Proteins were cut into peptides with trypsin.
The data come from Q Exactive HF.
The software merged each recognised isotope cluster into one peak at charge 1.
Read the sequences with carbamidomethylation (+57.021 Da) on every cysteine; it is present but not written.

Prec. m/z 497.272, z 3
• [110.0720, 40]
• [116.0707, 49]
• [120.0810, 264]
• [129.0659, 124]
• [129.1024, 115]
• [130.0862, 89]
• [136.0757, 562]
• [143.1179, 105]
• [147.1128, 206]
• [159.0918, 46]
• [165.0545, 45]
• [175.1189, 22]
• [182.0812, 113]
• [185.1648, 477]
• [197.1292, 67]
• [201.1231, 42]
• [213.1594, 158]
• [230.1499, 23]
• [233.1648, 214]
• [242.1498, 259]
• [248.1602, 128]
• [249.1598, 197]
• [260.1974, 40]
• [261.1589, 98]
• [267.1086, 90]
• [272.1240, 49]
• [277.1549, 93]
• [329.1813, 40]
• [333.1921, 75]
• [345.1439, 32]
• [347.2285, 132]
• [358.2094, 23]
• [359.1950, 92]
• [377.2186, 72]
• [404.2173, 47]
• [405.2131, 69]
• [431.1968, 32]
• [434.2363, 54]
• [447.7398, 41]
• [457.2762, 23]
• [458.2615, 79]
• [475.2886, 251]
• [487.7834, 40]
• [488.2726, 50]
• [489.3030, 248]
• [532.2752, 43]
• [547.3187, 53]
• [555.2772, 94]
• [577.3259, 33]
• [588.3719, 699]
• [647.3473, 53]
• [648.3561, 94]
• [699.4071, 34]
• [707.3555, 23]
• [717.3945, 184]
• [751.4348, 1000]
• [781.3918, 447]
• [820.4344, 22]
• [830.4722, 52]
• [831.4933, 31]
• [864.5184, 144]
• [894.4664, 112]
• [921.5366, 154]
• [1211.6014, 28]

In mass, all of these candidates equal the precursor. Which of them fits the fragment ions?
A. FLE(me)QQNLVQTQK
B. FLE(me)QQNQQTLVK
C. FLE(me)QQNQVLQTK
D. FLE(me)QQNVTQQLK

C - FLE(me)QQNQVLQTK. A count of matched b and y ions gives 5 for A, 6 for B, 8 for C and 6 for D.

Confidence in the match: fairly high, 90%
Peaks accounted for:
147.1128,y1+
248.1602,y2+
489.3030,y4+
588.3719,y5+
830.4722,y7+
261.1589,b2+
404.2173,b3+
532.2752,b4+
129.1024,y1-H2O+
130.0862,y1-NH3+
230.1499,y2-H2O+
116.0707,y2-NH3++
358.2094,y3-H2O+
359.1950,y3-NH3+
699.4071,y6-NH3+
233.1648,a2+
120.0810,imm. F